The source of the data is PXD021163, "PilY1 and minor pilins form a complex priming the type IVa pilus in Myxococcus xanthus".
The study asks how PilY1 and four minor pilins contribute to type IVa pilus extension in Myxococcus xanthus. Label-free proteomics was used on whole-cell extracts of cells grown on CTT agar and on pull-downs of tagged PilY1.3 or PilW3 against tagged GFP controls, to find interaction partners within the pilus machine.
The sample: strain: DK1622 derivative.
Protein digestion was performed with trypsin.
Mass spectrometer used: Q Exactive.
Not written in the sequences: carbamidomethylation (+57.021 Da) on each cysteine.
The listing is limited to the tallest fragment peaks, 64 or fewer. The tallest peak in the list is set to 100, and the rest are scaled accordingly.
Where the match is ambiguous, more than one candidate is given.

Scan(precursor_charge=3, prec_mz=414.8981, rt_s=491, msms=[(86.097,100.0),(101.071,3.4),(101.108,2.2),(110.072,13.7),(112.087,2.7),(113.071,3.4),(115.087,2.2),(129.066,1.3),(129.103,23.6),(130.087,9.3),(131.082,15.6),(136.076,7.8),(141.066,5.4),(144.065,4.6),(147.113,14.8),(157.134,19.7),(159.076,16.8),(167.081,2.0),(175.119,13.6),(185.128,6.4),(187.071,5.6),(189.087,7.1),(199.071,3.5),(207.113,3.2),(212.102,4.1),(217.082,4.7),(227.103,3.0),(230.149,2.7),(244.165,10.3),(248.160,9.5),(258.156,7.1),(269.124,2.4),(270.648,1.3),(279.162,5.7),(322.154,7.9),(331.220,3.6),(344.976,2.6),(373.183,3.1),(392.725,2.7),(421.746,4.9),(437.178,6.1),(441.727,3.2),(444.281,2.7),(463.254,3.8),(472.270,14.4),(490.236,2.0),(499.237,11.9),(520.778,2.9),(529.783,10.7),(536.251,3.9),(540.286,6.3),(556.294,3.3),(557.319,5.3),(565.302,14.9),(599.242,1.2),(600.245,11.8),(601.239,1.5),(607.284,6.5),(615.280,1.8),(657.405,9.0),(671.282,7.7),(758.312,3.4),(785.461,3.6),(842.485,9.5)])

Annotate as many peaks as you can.
86.097: Imm-L/I, 101.071: Imm-Q, 101.108: Imm-K, 112.087: Imm-R-NH3, 129.103: y1-H2O, 130.087: y1-NH3, 131.082: int TG-CO, 141.066: int TG-H2O, 147.113: y1, 157.134: a2, 159.076: int TG, 185.128: b2, 187.071: int AD, 189.087: int DT-CO, 199.071: int DT-H2O, 217.082: int DT, 230.149: y2-H2O, 248.160: y2, 421.746: y8(2+), 444.281: y4, 472.270: y9(2+), 520.778: y10-H2O(2+), 529.783: y10(2+), 556.294: y11-H2O(2+), 565.302: y11(2+), 657.405: y6, 785.461: y7, 842.485: y8

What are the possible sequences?
IADTGQGRPVTK (99%)